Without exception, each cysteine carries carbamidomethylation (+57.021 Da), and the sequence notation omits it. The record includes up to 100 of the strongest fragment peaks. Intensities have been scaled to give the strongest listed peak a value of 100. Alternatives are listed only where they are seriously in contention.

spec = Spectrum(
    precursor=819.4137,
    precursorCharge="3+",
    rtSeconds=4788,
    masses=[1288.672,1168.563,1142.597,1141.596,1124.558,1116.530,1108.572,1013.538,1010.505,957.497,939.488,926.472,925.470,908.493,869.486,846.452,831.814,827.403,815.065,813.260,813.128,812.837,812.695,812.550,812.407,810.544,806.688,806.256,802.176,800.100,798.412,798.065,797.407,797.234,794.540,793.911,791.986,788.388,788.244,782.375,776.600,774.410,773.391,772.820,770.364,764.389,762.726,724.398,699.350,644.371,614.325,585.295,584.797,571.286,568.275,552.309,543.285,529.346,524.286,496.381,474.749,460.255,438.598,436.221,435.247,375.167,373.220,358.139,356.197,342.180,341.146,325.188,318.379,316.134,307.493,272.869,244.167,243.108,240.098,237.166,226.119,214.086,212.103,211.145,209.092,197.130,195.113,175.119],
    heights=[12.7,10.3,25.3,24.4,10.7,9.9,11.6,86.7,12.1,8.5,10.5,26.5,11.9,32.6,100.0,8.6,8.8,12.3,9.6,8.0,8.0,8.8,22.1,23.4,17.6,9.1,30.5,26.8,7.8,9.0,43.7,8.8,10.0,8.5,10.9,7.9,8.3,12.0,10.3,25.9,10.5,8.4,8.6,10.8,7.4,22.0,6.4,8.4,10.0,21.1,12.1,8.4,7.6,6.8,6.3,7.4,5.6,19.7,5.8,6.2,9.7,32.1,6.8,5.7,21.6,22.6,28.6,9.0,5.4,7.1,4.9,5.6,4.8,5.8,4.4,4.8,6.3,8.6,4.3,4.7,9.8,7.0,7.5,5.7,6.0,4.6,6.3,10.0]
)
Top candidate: NPYPVQQVNQFQGSPQDIAAVR
Probability correct: 99%
Could also be: nothing close
Theoretical neutral mass: 2455.2244 Da; Intensity explained: 38%; Backbone bonds with an ion: 13 of 21; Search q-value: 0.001; Protein: Mastermind-like protein 3 (MAML3, Q96JK9); Location: 794-815; Stretches of unproven order: N1-P2, P4-V5, N9-Q10, G13-S14, P15-Q16, I18-V21
Ions assigned: y8 (869.486); y10 (1013.538); b8 (926.472); y11 iso1 (1142.597); y11 (1141.596); b3 (375.167); y8++ (435.247); y6 (644.371); y5 (529.346); y12 (1288.672); b7 (827.403); y11-NH3 (1124.558); y9-NH3 (939.488); b10 (1168.563); y1 (175.119); b6 (699.350); b3-NH3 (358.139); b2 (212.103); b5 (571.286); int PVQ (325.188); int PQD (341.146)

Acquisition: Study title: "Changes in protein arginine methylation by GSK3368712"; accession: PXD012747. The sample derives from Homo sapiens. Cleaved with trypsin. Fragmentation type: HCD.